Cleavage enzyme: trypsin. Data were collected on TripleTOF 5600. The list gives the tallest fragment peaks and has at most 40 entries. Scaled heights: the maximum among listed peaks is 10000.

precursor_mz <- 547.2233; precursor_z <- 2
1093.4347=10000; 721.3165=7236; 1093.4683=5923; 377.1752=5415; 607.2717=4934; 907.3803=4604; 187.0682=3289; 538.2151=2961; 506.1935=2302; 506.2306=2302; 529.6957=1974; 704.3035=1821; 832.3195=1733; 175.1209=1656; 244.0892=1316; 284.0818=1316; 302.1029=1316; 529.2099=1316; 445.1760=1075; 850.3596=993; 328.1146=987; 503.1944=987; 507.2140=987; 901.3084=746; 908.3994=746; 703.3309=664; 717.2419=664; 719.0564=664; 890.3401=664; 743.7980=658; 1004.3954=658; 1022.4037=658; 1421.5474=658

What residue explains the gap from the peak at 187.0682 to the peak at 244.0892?
A difference of 57.0210 is observed; it matches glycine (G), residue mass 57.0215.

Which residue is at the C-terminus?
R (arginine).

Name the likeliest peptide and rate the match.
ADGENTESDR [99%]

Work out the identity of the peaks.
  175.1209 y1
  187.0682 b2
  244.0892 b3
  377.1752 y3
  503.1944 y9-NH3++
  506.2306 y4
  538.2151 precursor-H2O++
  607.2717 y5
  721.3165 y6
  850.3596 y7
  890.3401 y8-NH3
  901.3084 b9-H2O
  907.3803 y8
  1004.3954 y9-H2O
  1022.4037 y9